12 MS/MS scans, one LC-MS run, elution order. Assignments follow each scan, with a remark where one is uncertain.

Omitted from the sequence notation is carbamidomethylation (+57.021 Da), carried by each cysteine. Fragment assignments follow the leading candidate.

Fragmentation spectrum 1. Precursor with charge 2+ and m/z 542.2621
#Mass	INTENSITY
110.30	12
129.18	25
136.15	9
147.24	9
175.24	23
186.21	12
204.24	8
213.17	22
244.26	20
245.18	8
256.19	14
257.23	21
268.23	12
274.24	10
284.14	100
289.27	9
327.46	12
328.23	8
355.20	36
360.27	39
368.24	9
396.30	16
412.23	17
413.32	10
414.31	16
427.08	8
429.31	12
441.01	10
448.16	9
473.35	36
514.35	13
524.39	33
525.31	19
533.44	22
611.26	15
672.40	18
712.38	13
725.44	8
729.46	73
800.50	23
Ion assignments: 175.24 is y1, 289.27 is y2, 360.27 is y3, 473.35 is y4, 672.40 is y6, 729.46 is y7, 800.50 is y8, 213.17 is b2, 284.14 is b3, 355.20 is b4, 412.23 is b5, 611.26 is b7, 256.19 is a3, 533.44 is precursor-H2O++
Top hit: D[-18.0106]DAAGQAIANR
Chance of being right: 45%
Not ruled out: DD[-18.0106]AAGQAIANR (45%)
Same sequence; the site is what is uncertain.

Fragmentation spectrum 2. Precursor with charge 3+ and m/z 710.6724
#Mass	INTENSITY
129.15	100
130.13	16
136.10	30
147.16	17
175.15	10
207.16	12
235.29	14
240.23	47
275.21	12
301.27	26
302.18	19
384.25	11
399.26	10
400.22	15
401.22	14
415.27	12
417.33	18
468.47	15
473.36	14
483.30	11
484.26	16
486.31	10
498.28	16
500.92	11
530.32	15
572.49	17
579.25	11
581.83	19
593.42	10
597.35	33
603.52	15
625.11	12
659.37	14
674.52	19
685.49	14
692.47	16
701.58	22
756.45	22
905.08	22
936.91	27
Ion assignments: 147.16 is y1, 468.47 is y4, 597.35 is y5, 500.92 is y9++, 936.91 is y16++, 674.52 is b5, 129.15 is y1-H2O, 240.23 is b2-H2O, 136.10 is imm(Y)
Top hit: EKPTW[+31.9898]LEVDAGKM[+15.9949]EGTYK
Chance of being right: 35%
Not ruled out: another sequence or form (65%)

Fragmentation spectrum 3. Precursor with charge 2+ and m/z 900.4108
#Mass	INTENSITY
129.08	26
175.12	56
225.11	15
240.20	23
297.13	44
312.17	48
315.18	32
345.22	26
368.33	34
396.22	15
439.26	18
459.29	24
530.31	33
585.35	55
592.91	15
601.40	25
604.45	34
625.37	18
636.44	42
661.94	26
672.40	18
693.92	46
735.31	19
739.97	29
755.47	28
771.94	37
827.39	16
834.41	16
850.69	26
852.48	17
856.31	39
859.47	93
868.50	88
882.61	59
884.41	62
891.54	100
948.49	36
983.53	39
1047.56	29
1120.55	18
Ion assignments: 175.12 is y1, 312.17 is y2, 459.29 is y3, 530.31 is y4, 601.40 is y5, 672.40 is y6, 948.49 is y8, 1047.56 is y9, 592.91 is y10++, 636.44 is y11++, 693.92 is y12++, 771.94 is y14++, 315.18 is b3, 852.48 is b8, 240.20 is b2-H2O, 297.13 is b3-H2O, 396.22 is b4-H2O, 735.31 is b7-H2O, 834.41 is b8-H2O, 891.54 is precursor-H2O++
Top hit: EQGVN[+0.9840]SHVEM[+15.9949]AAAFHR
Chance of being right: 98%
Matched intensity: 47%

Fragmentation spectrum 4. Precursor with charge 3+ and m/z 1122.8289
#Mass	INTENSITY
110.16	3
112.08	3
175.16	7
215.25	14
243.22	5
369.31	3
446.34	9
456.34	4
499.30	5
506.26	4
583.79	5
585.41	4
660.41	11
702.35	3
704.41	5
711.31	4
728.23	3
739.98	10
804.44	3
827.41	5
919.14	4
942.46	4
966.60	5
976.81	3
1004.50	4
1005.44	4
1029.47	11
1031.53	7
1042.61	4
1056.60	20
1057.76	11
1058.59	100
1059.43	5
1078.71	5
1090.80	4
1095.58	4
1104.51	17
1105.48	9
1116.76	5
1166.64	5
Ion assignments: 175.16 is y1, 369.31 is y3, 456.34 is y4, 585.41 is y5, 827.41 is y7, 942.46 is y8, 1029.47 is y9, 1166.64 is y10, 583.79 is y10++, 739.98 is y14++, 1005.44 is y20++, 966.60 is y27+++, 243.22 is b2, 215.25 is a2 or y2-NH3, 110.16 is imm(H)
Top hit: EILNTDSM[+15.9949]HYHGSNTGN[+0.9840]GGVVHSDEIESHGR
Chance of being right: 75%
Not ruled out: EILNTDSM[+15.9949]HYHGSN[+0.9840]TGNGGVVHSDEIESHGR (10%); another sequence or form (15%)

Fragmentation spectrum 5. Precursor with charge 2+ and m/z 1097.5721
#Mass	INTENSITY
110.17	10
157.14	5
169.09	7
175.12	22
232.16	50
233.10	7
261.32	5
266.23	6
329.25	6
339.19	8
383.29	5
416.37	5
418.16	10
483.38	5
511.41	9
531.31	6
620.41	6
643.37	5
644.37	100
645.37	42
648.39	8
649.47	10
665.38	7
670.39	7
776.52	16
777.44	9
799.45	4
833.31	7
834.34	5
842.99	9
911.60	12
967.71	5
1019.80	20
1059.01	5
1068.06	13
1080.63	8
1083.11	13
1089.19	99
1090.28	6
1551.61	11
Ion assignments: 175.12 is y1, 232.16 is y2, 418.16 is y4, 531.31 is y5, 644.37 is y6, 967.71 is y18++, 261.32 is b2, 511.41 is b4, 648.39 is b5, 776.52 is b6, 157.14 is y1-H2O, 483.38 is a4, 620.41 is a5, 110.17 is imm(H), 645.37 is y6 13C, 777.44 is b6 13C
Top hit: LFIHHQPAPVSSVDLLGEGR and a sodium ion in place of a proton (+21.982 Da), position not fixed by the fragments
Chance of being right: 90%

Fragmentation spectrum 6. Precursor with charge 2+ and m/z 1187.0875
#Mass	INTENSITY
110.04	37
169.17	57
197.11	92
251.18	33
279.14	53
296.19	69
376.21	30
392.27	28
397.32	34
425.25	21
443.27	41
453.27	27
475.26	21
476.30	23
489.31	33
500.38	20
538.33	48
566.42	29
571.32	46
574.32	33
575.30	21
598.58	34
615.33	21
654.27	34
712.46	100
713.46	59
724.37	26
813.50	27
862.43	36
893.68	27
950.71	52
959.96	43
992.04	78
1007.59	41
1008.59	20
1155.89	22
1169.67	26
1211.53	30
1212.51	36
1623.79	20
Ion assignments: 397.32 is y3, 615.33 is y4, 712.46 is y5, 813.50 is y6, 950.71 is y7, 1007.59 is y8, 1211.53 is y10, 893.68 is y15++, 279.14 is b2, 392.27 is b3, 489.31 is b4, 251.18 is a2, 110.04 is imm(H), 713.46 is y5 13C, 1008.59 is y8 13C
Top hit: YDIPVVM[+15.9949]QTVGFGHTPW[+31.9898]HIK
Chance of being right: 90%
Matched intensity: 39%

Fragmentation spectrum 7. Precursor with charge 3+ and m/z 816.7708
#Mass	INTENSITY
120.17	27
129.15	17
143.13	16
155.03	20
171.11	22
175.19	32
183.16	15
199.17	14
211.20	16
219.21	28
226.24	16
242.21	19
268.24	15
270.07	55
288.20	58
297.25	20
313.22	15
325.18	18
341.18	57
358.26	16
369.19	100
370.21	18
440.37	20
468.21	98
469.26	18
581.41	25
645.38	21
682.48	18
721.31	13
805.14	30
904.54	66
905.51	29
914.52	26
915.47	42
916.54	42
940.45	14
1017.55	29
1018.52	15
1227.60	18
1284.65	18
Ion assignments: 175.19 is y1, 288.20 is y2, 645.38 is y5, 904.54 is y8, 1017.55 is y9, 1227.60 is y11, 1284.65 is y12, 805.14 is y16++, 155.03 is b2, 270.07 is b3, 369.19 is b4, 468.21 is b5, 581.41 is b6, 682.48 is b7, 242.21 is a3, 341.18 is a4, 721.31 is b8-H2O or y14++, 370.21 is b4 13C, 469.26 is b5 13C, 905.51 is y8 13C, 1018.52 is y9 13C
Top hit: [+26.0157]-AGDVVLTGTPAGVGPLLSGDELDIR
Chance of being right: 90%
Matched intensity: 66%

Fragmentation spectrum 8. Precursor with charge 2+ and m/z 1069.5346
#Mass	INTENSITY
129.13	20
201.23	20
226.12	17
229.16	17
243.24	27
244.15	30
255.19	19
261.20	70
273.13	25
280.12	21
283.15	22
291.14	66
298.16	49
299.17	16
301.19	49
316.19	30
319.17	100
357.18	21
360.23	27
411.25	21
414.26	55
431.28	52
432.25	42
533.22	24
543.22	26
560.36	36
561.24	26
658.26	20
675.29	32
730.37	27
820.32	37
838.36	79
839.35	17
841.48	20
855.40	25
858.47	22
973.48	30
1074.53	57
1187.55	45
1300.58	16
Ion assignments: 261.20 is y2, 360.23 is y3, 431.28 is y4, 560.36 is y5, 730.37 is y7, 858.47 is y8, 973.48 is y9, 1074.53 is y10, 1187.55 is y11, 1300.58 is y12, 319.17 is b2, 561.24 is b4, 675.29 is b5, 838.36 is b6, 129.13 is y1-H2O, 243.24 is y2-H2O, 244.15 is y2-NH3, 841.48 is y8-NH3, 301.19 is b2-H2O, 543.22 is b4-H2O, 658.26 is b5-NH3, 820.32 is b6-H2O, 291.14 is a2, 533.22 is a4, 414.26 is b3-H2O or y4-NH3, 839.35 is b6 13C
Top hit: [+42.0106]-EFLENYLLTDQGLEAVNK
Chance of being right: 75%
Not ruled out: another sequence or form (25%)

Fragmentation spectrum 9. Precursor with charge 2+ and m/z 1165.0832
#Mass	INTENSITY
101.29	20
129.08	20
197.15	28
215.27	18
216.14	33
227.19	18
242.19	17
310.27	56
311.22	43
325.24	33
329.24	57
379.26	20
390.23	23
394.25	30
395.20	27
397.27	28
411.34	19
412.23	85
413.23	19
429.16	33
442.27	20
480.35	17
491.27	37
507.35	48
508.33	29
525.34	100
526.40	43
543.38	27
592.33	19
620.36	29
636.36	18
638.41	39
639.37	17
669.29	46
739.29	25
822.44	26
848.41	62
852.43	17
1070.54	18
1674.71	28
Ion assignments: none made
Top hit: no confident match

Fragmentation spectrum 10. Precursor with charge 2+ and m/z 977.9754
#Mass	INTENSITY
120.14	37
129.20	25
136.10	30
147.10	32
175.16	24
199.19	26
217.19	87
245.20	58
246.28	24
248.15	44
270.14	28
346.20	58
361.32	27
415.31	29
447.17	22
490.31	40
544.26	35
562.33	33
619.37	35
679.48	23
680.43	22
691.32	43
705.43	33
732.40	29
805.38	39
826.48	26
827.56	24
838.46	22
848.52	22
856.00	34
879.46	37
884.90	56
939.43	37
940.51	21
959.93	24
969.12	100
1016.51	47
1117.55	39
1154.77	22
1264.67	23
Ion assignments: 147.10 is y1, 248.15 is y2, 361.32 is y3, 490.31 is y4, 619.37 is y5, 732.40 is y6, 879.46 is y7, 1016.51 is y8, 1117.55 is y9, 1264.67 is y10, 805.38 is y13++, 856.00 is y14++, 245.20 is b2, 346.20 is b3, 562.33 is b5, 691.32 is b6, 838.46 is b7, 939.43 is b8, 129.20 is y1-H2O, 415.31 is b4-H2O, 544.26 is b5-H2O, 217.19 is a2, 969.12 is precursor-H2O++, 120.14 is imm(F), 940.51 is b8 13C
Top hit: [+26.0157]-AFTSEEFTHFLEELTK
Chance of being right: 90%
Matched intensity: 71%

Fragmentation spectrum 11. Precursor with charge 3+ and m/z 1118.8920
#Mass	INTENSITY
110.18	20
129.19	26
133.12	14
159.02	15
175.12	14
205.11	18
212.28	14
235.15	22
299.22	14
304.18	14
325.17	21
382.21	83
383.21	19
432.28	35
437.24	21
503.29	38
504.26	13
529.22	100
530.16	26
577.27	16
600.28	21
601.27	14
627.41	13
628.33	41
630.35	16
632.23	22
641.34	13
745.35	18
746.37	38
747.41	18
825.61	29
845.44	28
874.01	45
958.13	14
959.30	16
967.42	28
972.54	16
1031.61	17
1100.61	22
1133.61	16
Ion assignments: 175.12 is y1, 432.28 is y3, 503.29 is y4, 632.23 is y5, 745.35 is y6, 972.54 is y8, 1100.61 is y9, 600.28 is y10++, 825.61 is y14++, 874.01 is y15++, 967.42 is y16++, 958.13 is y16-H2O++, 325.17 is b3-NH3, 382.21 is b4-NH3, 110.18 is imm(H), 159.02 is imm(W), 383.21 is b4-NH3 13C, 504.26 is y4 13C
Top hit: QNVGMVFQQYNLWPHLTVVQNLIEAPCR
Chance of being right: 90%
Matched intensity: 48%

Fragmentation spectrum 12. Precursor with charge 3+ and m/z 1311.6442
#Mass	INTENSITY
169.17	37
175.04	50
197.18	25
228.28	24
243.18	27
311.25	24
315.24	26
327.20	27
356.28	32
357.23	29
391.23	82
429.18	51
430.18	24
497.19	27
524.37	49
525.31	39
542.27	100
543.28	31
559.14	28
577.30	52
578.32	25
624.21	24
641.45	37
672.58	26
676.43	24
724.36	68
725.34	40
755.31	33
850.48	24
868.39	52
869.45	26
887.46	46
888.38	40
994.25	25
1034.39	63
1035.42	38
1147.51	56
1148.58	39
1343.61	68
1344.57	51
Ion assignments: 175.04 is y1, 391.23 is y3, 577.30 is y4, 724.36 is y5, 887.46 is y6, 1034.39 is y7, 1147.51 is y8, 1343.61 is y10, 672.58 is y10++, 315.24 is b3, 429.18 is b4, 542.27 is b5, 641.45 is b6, 755.31 is b7, 868.39 is b8, 559.14 is y4-H2O, 850.48 is b8-H2O, 624.21 is b6-NH3 or y9++, 543.28 is b5 13C, 578.32 is y4 13C, 725.34 is y5 13C, 869.45 is b8 13C, 1035.42 is y7 13C, 1148.58 is y8 13C, 1344.57 is y10 13C
Top hit: SVQNIVNINESNLQQTLEQSM[+15.9949]TTPVLFYFWSER selected as M+1
Chance of being right: 90%
Matched intensity: 71%

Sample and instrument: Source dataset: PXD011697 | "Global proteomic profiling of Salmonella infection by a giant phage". The study asks whether mass spectrometry can characterise the proteome of the giant Salmonella phage SPN3US during liquid infection of Salmonella Typhimurium. Cultures were infected with phage or mock-infected with buffer and sampled at several time points after infection. Whole-cell proteins were separated by SDS-PAGE and each lane was cut into slices for LC-MS/MS. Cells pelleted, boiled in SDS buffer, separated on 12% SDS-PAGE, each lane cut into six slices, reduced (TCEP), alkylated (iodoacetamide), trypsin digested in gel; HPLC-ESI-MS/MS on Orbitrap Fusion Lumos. Sample details: organism: Salmonella enterica serovar Typhimurium; material: cells; medium: M9CA medium with glucose. Enzyme: trypsin. Instrument | Orbitrap Fusion Lumos. Fragment masses are of low resolution, good to about 0.5 m/z.